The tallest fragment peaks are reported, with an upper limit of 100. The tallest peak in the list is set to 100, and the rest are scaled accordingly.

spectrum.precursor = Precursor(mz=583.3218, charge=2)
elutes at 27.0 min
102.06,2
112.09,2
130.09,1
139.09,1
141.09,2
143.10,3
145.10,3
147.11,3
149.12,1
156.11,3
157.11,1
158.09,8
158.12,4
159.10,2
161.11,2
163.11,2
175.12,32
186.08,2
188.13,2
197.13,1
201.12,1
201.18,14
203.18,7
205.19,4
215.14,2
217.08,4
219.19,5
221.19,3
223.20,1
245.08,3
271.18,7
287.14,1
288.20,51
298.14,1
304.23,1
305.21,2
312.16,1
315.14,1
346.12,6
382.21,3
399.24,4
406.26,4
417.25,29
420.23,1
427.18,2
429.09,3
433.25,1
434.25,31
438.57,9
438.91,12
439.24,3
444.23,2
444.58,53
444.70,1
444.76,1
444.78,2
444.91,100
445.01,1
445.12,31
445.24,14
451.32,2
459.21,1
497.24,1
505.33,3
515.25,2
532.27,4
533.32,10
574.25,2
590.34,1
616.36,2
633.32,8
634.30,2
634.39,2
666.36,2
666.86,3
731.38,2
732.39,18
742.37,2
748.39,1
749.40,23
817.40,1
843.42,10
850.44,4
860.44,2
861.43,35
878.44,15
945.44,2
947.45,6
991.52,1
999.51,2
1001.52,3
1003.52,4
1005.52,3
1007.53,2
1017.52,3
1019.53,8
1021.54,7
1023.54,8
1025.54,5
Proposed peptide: (itraq8)-EVTDEIR, 99%
Mods: an iTRAQ 8-plex tag on the N-terminus; Chemical formula: C42[13C]7H84N13[15N]O18; Error: -0.2 ppm; Cleavages seen: 6 of 6; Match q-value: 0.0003
Identified fragments: 102.06 [immonium E] | 112.09 [immonium R-NH3] | 157.11 [y1-H2O] | 158.09 [y1-NH3] | 175.12 [y1] | 271.18 [y2-NH3] | 288.20 [y2] | 305.21 [whole tag] | 346.12 [int(TDE)] | 399.24 [y3-H2O] | 406.26 [a1] | 417.25 [y3] | 434.25 [b1] | 459.21 [int(TDEI)] | 505.33 [a2] | 515.25 [y4-NH3] | 532.27 [y4] | 533.32 [b2] | 616.36 [b3-H2O] | 633.32 [y5] | 731.38 [b4-H2O] | 732.39 [y6] | 749.40 [b4] | 850.44 [a5] | 860.44 [b5-H2O] | 878.44 [b5] | 991.52 [b6]

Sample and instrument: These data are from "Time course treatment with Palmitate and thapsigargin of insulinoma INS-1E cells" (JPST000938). The material is from Rattus rattus. Sample details: material: INS-1E insulinoma cells; strain: INS-1E. The proteins underwent trypsin digestion. MS instrument: LTQ Orbitrap Velos | fragmentation: HCD.